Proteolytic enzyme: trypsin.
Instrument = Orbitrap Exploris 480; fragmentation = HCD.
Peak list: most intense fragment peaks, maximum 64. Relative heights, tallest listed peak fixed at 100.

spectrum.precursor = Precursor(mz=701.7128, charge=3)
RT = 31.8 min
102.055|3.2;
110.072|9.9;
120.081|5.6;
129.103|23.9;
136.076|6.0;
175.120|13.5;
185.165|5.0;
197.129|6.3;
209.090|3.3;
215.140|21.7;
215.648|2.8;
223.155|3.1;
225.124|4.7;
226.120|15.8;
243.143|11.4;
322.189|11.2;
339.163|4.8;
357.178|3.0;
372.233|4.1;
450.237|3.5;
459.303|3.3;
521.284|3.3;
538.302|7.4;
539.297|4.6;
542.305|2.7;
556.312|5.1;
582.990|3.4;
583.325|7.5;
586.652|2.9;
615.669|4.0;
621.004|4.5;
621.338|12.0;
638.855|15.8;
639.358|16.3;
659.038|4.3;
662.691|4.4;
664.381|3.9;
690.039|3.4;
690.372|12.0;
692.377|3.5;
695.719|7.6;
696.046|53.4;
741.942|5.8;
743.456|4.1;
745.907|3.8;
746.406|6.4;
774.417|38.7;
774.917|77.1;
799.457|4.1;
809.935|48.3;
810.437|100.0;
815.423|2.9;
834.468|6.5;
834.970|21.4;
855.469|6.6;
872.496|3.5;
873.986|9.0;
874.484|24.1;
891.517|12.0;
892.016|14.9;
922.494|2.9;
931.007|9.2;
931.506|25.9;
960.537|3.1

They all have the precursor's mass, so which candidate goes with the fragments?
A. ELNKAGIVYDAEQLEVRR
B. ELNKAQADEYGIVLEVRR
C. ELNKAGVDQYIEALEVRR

C; ELNKAGVDQYIEALEVRR.

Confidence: 99%
Fragment matches: 696.046 -> prec-NH3^3; 809.935 -> y14^2; 774.417 -> y13^2; 215.140 -> a2; 639.358 -> y10^2 13C; 638.855 -> y10^2; 175.120 -> y1; 243.143 -> b4^2; 931.007 -> y16^2; 873.986 -> y15^2; 695.719 -> prec-H2O^3; 538.302 -> b5-H2O; 855.469 -> y7-NH3; 746.406 -> y12^2 13C; 136.076 -> Imm-Y; 556.312 -> b5; 339.163 -> b3-H2O; 225.124 -> b2-H2O; 621.004 -> y16^3; 372.233 -> y6^2; 743.456 -> y6; 745.907 -> y12^2; 872.496 -> y7; 582.990 -> y15^3; 102.055 -> a1; 357.178 -> b3; 922.494 -> y16-NH3^2; 215.648 -> y3^2; 542.305 -> y4-NH3